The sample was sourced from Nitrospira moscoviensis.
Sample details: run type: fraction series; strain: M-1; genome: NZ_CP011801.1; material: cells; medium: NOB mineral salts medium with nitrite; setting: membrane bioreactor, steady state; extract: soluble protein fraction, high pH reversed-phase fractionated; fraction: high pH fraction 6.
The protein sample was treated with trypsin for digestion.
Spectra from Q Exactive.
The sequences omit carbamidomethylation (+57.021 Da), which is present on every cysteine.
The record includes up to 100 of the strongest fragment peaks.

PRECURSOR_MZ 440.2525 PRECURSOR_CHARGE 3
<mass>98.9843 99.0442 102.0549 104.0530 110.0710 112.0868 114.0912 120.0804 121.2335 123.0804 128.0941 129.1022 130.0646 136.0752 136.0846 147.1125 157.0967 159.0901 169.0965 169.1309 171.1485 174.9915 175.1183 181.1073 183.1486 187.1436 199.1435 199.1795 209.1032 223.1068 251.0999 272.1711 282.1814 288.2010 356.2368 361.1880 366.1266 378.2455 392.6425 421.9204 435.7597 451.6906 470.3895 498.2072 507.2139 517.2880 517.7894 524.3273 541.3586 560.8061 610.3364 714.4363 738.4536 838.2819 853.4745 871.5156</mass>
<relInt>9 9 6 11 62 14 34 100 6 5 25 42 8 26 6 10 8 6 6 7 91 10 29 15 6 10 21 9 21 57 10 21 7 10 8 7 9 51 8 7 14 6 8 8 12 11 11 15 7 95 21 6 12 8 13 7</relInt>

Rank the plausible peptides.
VVSYDTLLRPR, 99%

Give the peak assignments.
112.0868 = imm(R-NH3) | 136.0752 = imm(Y) | 171.1485 = a2 | 175.1183 = y1 | 199.1435 = b2 | 223.1068 = int(SY-CO) | 251.0999 = int(SY) | 272.1711 = y2 | 366.1266 = int(SYD) | 378.2455 = y6++ | 435.7597 = y7++ | 517.2880 = y8++ | 517.7894 = y8++ iso1 | 524.3273 = y4-NH3 | 541.3586 = y4 | 560.8061 = y9++ | 610.3364 = y10++ | 738.4536 = y6-NH3

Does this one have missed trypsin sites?
There are none.

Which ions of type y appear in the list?
y1, y2, y4, y6, y7, y8, y9 and y10.

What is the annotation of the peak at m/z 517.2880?
The ion y8++ accounts for m/z 517.2880: the last 8 residues (YDTLLRPR), charge 2+.